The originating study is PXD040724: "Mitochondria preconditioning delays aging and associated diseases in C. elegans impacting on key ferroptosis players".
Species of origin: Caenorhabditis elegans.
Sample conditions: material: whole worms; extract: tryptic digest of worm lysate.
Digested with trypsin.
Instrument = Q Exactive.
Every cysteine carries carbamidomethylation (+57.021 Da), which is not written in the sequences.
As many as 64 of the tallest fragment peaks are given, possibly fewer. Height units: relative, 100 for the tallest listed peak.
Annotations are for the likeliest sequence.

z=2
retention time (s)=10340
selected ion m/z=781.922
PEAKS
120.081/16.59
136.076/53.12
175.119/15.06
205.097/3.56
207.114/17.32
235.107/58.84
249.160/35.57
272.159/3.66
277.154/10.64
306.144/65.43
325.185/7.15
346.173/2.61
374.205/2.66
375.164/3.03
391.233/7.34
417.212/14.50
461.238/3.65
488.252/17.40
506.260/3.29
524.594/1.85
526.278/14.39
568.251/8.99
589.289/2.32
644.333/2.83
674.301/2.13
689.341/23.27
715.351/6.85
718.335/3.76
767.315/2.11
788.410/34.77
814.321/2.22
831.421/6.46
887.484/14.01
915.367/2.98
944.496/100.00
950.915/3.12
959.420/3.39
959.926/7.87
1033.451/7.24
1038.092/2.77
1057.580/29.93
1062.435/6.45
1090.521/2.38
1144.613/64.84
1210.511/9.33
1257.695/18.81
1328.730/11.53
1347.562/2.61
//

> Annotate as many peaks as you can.
175.119 -> y1 +R, 526.278 -> y4 +GFF, 689.341 -> y5 +Y, 788.410 -> y6 +V, 887.484 -> y7 +V, 944.496 -> y8 +G, 1057.580 -> y9 +L, 1144.613 -> y10 +S, 1257.695 -> y11 +L, 1328.730 -> y12 +A, 235.107 -> b2 +YA, 306.144 -> b3 +A, 506.260 -> b5 +LS, 488.252 -> b5-H2O, 207.114 -> a2, 205.097 -> int(GF), 272.159 -> int(ALS), 120.081 -> F immonium, 136.076 -> Y immonium

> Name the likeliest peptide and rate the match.
YAALSLGVVYGFFR - 99%

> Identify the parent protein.
ATP synthase F(0) complex subunit e, mitochondrial (CELE_R04F11.2, Q21732), residues 29 to 42.

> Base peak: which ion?
The peak at m/z 944.496 is assigned to y8, which represents the last 8 residues (GVVYGFFR), charge 1+.